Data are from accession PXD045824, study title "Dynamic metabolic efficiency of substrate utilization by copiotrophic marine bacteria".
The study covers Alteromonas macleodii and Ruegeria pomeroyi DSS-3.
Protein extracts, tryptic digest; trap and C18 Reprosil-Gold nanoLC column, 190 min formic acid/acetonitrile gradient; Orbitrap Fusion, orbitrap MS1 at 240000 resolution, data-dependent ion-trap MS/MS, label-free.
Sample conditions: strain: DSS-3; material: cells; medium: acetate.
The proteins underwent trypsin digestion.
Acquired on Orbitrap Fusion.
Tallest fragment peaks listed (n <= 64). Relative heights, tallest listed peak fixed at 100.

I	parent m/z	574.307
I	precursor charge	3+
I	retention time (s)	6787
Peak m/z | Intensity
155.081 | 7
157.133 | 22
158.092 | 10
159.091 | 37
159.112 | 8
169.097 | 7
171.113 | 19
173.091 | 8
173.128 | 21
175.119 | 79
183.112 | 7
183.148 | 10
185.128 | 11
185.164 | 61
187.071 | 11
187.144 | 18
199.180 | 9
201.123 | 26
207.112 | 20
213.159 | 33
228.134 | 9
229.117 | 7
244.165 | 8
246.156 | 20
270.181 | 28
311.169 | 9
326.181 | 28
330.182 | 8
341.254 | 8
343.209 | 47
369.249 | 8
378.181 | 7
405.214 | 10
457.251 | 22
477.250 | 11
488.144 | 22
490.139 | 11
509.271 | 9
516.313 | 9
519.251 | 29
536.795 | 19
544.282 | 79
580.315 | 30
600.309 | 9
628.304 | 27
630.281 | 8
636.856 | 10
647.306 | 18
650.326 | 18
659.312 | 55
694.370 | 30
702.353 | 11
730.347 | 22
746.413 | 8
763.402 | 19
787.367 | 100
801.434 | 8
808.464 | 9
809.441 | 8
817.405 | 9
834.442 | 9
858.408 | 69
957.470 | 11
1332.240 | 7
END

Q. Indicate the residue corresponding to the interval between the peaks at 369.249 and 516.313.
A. Gap 147.064: phenylalanine (F), residue mass 147.068.

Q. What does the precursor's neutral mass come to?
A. Computed: 1719.899 Da. Method: (m/z − 1.00728) × 3.

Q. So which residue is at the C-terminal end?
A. The residue is arginine (R).

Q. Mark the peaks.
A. 175.119: y1 | 246.156: y2 | 343.209: y3 | 457.251: y4 | 544.282: y5 | 659.312: y6 | 730.347: y7 | 787.367: y8 | 858.408: y9 | 957.470: y10 | 213.159: b2 | 270.181: b3 | 369.249: b4 | 516.313: b5 | 158.092: y1-NH3 | 326.181: y3-NH3 | 185.164: a2 | 341.254: a4 | 169.097: int PA | 171.113: int LG | 173.128: int TV-CO | 183.112: int TV-H2O | 187.071: int AD | 201.123: int TV | 228.134: int VAG

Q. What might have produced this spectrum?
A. VLGVFFTVAGADSNPAR [secure, 99%]